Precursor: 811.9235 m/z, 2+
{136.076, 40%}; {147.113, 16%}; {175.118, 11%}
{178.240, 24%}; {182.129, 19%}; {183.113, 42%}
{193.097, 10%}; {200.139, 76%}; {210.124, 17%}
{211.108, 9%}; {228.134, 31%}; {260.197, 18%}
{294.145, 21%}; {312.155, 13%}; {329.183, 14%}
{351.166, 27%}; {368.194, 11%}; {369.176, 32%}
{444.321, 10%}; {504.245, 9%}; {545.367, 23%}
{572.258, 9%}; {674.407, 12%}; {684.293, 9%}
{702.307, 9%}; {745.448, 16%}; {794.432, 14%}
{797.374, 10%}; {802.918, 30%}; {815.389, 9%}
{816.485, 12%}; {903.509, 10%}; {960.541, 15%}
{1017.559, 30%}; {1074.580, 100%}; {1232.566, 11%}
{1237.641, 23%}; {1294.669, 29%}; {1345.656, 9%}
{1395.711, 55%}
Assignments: 147.11 [y1 +K] | 260.20 [y2 +L] | 444.32 [y4 +AL] | 545.37 [y5 +T] | 674.41 [y6 +E] | 745.45 [y7 +A] | 816.49 [y8 +A] | 903.51 [y9 +S] | 960.54 [y10 +G] | 1017.56 [y11 +G] | 1074.58 [y12 +G] | 1237.64 [y13 +Y] | 1294.67 [y14 +G] | 1395.71 [y15 +T] | 228.13 [b2 +QV] | 329.18 [b3 +T] | 210.12 [b2-H2O] | 211.11 [b2-NH3] | 312.16 [b3-NH3] | 368.19 [b4-H2O] | 369.18 [b4-NH3] | 1232.57 [b14-H2O] | 1345.66 [b15-H2O] | 200.14 [a2] | 802.92 [precursor-H2O 2+] | 136.08 [Y immonium]
Sequence: QVTGYGGGSAAETALLK
Match confidence: very high, 99%
Modified residues: none
Chemical formula: C70H115N19O25
Calculated monoisotopic mass: 1621.8312 Da
Matched intensity: 75%
Observed mass: 1621.832 Da
Stretches of unproven order: Q1-V2, A14-L15

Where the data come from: The sample derives from Moorella thermoacetica ATCC 39073. Proteins extracted with 1% SDS and 8 M urea, sonicated, trypsin digested, C18 spin column cleanup; EASY-nano-LC 1200 coupled to Orbitrap Fusion Lumos, DDA, label-free. Sample conditions: strain: ATCC 39073. Protease used: trypsin. Fragmentation: HCD; instrument: Orbitrap Fusion Lumos.